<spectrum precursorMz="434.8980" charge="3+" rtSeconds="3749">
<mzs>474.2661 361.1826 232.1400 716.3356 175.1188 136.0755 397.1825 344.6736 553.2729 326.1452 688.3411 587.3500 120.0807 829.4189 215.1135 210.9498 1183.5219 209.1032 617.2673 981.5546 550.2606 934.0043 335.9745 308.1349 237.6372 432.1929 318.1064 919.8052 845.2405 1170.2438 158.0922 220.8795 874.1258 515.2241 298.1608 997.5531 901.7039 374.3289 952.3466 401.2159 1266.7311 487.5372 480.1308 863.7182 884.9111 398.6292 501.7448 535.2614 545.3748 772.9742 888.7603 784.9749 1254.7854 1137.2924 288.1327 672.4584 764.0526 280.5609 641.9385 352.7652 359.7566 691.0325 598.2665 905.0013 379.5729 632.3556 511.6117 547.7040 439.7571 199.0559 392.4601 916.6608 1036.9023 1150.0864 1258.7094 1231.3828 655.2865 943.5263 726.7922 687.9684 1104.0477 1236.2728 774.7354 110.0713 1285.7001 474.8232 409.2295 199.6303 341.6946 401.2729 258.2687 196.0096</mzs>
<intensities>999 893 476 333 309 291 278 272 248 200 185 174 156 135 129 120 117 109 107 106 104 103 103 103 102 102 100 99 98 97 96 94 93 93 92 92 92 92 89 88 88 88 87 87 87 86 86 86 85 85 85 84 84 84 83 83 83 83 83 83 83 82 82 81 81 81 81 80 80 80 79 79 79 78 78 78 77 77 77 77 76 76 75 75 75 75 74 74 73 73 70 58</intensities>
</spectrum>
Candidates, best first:
#1 STHAVGYLLEGR [confident]
Modified residues: none
Molecular formula: C57H91N17O18
Monoisotopic mass: 1301.6728 Da
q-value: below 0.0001
Source protein: DAAF9 N-terminal domain-containing protein (CHLRE_11g467556v5, A0A2K3D7A4)
Neutral mass: 1301.672 Da
Residues the ladder does not order: S1-H3, V5-G6
Marked peaks: 110.07 is immonium H, 136.08 is immonium Y, 158.09 is y1-NH3+, 175.12 is y1+, 209.10 is internal-HA, 215.11 is y2-NH3+, 232.14 is y2+, 237.64 is y4++, 308.13 is b3-H2O+, 326.15 is b3+, 361.18 is y3+, 397.18 is b4+, 474.27 is y4+, 535.26 is b6-H2O+, 553.27 is b6+, 587.35 is y5+, 688.34 is a7+, 716.34 is b7+, 829.42 is b8+

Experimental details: Sample source (organism): Chlamydomonas reinhardtii. Digestion of the proteins employed trypsin. Mass spectrometer used: Orbitrap Fusion.